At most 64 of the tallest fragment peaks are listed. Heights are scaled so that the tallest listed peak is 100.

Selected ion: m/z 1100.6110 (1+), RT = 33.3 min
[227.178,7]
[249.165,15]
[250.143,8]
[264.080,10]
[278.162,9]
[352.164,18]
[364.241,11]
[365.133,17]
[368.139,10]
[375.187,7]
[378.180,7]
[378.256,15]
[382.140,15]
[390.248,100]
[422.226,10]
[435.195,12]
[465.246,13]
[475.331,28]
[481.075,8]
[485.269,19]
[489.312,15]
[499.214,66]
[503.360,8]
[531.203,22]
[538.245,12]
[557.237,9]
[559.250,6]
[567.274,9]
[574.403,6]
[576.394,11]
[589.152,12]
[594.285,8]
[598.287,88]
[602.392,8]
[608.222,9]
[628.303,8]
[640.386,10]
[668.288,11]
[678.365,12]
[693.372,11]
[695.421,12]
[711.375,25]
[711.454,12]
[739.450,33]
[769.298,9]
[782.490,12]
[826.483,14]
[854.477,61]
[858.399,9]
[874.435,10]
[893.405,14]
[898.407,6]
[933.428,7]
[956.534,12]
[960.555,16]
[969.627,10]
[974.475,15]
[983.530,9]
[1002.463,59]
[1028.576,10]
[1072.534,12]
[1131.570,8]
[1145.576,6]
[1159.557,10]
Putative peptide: IIYIVHDEV - high, 99%
Chemical formula: C52H81N11O15; Calculated mass: 1099.5914 Da; Backbone bonds with an ion: 7 of 8; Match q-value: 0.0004; Organism: Homo sapiens; Observed mass: 1099.604 Da
Annotated peaks:
227.178  b2+
352.164  int(VHD)
382.140  int(HDE)
390.248  b3+
465.246  int(IVHD)
489.312  int(IYIV)
499.214  y4+
574.403  a5+
598.287  y5+
602.392  b5+
693.372  y6-H2O+
711.375  y6+
711.454  a6+
739.450  b6+
826.483  a7+
854.477  b7+
874.435  y7+
983.530  b8+

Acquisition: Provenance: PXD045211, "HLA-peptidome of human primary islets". Taxon: Homo sapiens. Conditions of this sample: material: pancreatic islets; clinical group: non-diabetic donor; treatment: none (untreated); extract: HLA class I-bound peptides (W6/32 immunoprecipitation). The samples were not digested with a protease. The instrument used was timsTOF SCP.